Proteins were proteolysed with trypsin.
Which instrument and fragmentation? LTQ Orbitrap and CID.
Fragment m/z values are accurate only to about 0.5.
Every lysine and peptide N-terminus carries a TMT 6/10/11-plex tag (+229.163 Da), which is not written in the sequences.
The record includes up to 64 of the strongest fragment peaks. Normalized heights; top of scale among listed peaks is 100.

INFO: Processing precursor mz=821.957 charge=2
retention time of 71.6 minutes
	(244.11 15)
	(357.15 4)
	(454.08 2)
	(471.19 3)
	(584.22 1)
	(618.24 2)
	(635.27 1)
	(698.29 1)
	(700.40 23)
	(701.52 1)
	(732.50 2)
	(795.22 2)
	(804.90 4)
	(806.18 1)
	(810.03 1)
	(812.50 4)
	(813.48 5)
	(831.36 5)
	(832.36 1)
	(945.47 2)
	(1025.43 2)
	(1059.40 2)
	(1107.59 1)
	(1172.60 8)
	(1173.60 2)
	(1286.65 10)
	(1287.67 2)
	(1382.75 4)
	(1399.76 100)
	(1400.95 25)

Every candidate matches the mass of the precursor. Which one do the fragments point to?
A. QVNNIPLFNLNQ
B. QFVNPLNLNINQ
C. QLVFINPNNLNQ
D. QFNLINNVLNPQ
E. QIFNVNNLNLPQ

E. How many b and y ions does each candidate match? 2 for A, 1 for B, 4 for C, 5 for D and 15 for E.

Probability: 0.99
Explained peaks: 244.11 is y2 | 357.15 is y3 | 584.22 is y5 | 698.29 is y6 | 812.50 is y7 | 1025.43 is y9 | 618.24 is b3 | 831.36 is b5 | 945.47 is b6 | 1059.40 is b7 | 1286.65 is b9 | 1399.76 is b10 | 1382.75 is b10-NH3 | 1172.60 is b8 or y10 | 832.36 is b5 M+1 | 1287.67 is b9 M+1 | 1400.95 is b10 M+1